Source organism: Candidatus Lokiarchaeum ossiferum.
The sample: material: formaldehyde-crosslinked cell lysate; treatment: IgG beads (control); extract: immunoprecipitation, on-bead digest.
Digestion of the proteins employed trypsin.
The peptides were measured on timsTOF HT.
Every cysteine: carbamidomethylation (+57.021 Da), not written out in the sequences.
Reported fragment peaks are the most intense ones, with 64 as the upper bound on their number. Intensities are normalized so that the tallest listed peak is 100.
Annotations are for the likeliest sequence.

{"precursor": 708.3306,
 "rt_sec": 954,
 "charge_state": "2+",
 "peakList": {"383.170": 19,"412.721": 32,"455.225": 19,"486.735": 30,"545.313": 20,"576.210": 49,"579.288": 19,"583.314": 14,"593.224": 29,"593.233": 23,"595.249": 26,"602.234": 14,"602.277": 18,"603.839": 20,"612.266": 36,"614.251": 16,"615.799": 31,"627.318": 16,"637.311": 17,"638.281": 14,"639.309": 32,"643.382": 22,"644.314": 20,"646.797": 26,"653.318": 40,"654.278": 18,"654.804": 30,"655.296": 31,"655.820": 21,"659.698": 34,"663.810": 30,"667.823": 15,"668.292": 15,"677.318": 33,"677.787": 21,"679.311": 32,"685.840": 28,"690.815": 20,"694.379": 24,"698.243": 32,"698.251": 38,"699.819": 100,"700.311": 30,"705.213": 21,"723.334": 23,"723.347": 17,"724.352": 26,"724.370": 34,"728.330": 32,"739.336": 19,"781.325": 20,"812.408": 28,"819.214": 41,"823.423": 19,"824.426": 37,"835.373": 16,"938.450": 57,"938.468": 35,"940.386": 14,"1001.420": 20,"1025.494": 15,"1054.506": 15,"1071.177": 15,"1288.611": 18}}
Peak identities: 593.233 is y5+; 724.370 is b6+; 823.423 is b7+ +V; 938.450 is b8+ +D; 576.210 is y5-NH3+; 699.819 is precursor-NH3++
Best hit: RTTTTYVDCNGK, very likely
Modified residues: only the fixed ones | Theoretical neutral mass: 1414.6511 Da | Mass error: -3.1 ppm | Cleavages seen: 3 of 11 | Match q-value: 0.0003 | Protein match: ATP-dependent endonuclease (NEF87_000455, A0ABY6HKX1) | Location: 530-541 | Species: Candidatus Lokiarchaeum | Order taken from the database: R1-Y6, C9-K12